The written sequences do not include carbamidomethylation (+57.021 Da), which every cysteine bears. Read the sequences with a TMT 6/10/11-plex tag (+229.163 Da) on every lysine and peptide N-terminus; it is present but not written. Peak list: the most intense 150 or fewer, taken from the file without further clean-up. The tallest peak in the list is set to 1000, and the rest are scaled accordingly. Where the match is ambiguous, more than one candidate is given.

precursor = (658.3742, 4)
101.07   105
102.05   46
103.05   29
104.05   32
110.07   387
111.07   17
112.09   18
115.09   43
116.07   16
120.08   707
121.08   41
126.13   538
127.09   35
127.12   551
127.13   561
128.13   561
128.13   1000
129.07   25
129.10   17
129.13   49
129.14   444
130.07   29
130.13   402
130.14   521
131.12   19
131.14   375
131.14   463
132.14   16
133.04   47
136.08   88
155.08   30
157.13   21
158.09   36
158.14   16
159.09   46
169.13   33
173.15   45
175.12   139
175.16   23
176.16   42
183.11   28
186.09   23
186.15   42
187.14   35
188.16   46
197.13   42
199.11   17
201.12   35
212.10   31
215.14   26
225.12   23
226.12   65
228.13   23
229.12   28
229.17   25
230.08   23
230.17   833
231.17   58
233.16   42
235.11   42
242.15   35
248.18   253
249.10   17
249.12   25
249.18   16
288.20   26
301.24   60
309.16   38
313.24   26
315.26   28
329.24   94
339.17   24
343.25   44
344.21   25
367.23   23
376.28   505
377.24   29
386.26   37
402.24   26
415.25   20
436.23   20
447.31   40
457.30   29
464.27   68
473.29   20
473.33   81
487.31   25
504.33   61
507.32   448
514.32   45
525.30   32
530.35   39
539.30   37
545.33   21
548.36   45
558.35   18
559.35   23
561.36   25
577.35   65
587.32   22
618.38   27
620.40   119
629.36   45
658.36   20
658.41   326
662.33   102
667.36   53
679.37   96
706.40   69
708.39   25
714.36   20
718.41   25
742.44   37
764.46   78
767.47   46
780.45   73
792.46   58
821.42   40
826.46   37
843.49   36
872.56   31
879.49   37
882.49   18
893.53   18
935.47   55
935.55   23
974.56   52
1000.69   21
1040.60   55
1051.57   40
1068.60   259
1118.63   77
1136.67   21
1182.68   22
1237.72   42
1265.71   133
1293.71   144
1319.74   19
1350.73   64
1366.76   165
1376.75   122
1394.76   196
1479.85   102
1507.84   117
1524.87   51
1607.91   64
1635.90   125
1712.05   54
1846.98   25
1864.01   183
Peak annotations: 101.07 is Imm-Q; 102.05 is Imm-E; 104.05 is Imm-M; 112.09 is Imm-R-NH3; 120.08 is Imm-F; 121.08 is Imm-F 13C; 126.13 is reporter; 127.12 is reporter; 127.13 is reporter; 128.13 is reporter; 128.13 is reporter; 129.13 is reporter; 129.14 is reporter; 130.13 is reporter; 130.14 is reporter; 131.14 is reporter; 131.14 is reporter; 132.14 is reporter 13C; 230.17 is intact tag; 231.17 is intact tag 13C; 301.24 is a1; 329.24 is b1; 376.28 is y1; 457.30 is b2; 507.32 is y2; 530.35 is a3; 558.35 is b3; 620.40 is y3; 767.47 is y4; 826.46 is b5-NH3; 843.49 is b5; 882.49 is y5; 1040.60 is a7; 1051.57 is b7-NH3; 1068.60 is b7; 1265.71 is a9; 1293.71 is b9; 1366.76 is a10; 1376.75 is b10-H2O; 1394.76 is b10; 1479.85 is a11; 1507.84 is b11; 1607.91 is a12; 1635.90 is b12; 1846.98 is b14-NH3; 1864.01 is b14
Candidate: VQTERPQPQTLQLDFLMK
Est. probability: 99%
Close rivals: none
Elemental formula: C112[13C]8H198N28[15N]2O33S | Monoisotopic mass: 2629.4667 Da | Matched intensity: 69% | Bond coverage: 14 of 17 | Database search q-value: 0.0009 | Source protein: Dynactin subunit 6 (DCTN6, O00399) | Organism: Homo sapiens | Measured neutral mass: 2629.468 Da | Stretches of unproven order: E4-R5, P6-Q7, P8-Q9

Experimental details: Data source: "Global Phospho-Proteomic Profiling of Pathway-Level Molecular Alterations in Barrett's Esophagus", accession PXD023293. The sample derives from Homo sapiens. Conditions of this sample: material: esophageal biopsy; multiplexed: Barrett's esophagus, paired adjacent normal and non-Barrett's control biopsies. Proteins were subjected to digestion with trypsin. MS instrument: Q Exactive HF-X. Note that fragments of known charge are reported as if singly charged.